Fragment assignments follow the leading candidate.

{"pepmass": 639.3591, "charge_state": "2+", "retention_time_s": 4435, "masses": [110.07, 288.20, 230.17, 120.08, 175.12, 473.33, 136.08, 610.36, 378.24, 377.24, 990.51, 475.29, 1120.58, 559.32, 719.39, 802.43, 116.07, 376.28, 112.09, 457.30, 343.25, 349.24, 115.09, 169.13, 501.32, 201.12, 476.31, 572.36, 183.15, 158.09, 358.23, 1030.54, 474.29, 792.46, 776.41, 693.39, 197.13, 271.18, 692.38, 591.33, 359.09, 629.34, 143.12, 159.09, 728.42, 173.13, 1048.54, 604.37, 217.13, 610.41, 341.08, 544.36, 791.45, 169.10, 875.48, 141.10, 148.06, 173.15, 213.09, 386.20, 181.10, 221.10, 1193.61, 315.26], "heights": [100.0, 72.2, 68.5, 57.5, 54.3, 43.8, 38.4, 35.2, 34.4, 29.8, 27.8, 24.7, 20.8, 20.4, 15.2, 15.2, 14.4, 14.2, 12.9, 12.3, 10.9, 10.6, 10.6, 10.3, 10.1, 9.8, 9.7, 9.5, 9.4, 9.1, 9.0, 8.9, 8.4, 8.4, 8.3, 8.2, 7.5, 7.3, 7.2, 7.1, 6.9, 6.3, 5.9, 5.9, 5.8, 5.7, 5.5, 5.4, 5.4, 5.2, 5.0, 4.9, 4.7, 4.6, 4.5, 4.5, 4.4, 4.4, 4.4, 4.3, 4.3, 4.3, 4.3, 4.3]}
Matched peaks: 175.12 (y1 +R) | 288.20 (y2 +L) | 559.32 (y5 +GVD) | 358.23 (b2 +[+229.1629]-GA) | 457.30 (b3 +V) | 604.37 (b4 +F) | 719.39 (b5 +N[+0.9840]) | 776.41 (b6 +G) | 875.48 (b7 +V) | 990.51 (b8 +D) | 158.09 (y1-NH3) | 271.18 (y2-NH3) | 386.20 (y3-NH3) | 112.09 (immonium R-NH3) | 120.08 (immonium F) | 230.17 (intact tag)
Best candidate: [+229.1629]-GAVFN[+0.9840]GVDLR [confident]
Molecular formula: C54[13C]4H93N14[15N]O17
Theoretical neutral mass: 1276.6978 Da
Precursor mass error: +4.5 ppm
Intensity explained: 38%
Bond coverage: 8 of 9
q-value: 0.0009
Observed mass: 1276.704 Da

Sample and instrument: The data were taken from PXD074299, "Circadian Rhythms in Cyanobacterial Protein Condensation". The sample derives from Synechococcus elongatus PCC 7942 = FACHB-805. Conditions of this sample: strain: PCC 7942; time: dawn; extract: insoluble pellet fraction. enzyme=trypsin. For these measurements the instrument was Orbitrap Fusion Lumos and fragmentation was done by HCD.